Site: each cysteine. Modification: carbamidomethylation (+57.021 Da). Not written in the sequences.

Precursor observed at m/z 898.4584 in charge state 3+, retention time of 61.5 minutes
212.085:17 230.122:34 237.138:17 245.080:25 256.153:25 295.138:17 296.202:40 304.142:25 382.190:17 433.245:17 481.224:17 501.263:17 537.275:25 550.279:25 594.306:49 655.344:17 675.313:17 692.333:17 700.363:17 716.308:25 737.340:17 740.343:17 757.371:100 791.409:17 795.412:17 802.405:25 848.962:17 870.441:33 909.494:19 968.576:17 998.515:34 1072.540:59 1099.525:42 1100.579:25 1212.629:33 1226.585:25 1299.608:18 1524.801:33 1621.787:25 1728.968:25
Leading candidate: HVPVVYVDYPGPASLTQIYGTFNR
Estimated confidence: 90%
Modifications: none
Chemical formula: C126H185N31O35
Monoisotopic mass: 2692.3649 Da
Precursor mass error: -4.3 ppm
Cleavages seen: 11 of 23
Order taken from the database: H1-V2, P3-D8, G11-S14, T21-R24
Annotation:
237.138 → b2
296.202 → int(VPV)
537.275 → y4
550.279 → y9²⁺
594.306 → y5
740.343 → y6-NH3
757.371 → y6
802.405 → y15-H2O²⁺
870.441 → y7
909.494 → b8
998.515 → y8
1072.540 → b9
1212.629 → y10
1524.801 → y14

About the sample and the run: The enzyme used for digestion was trypsin.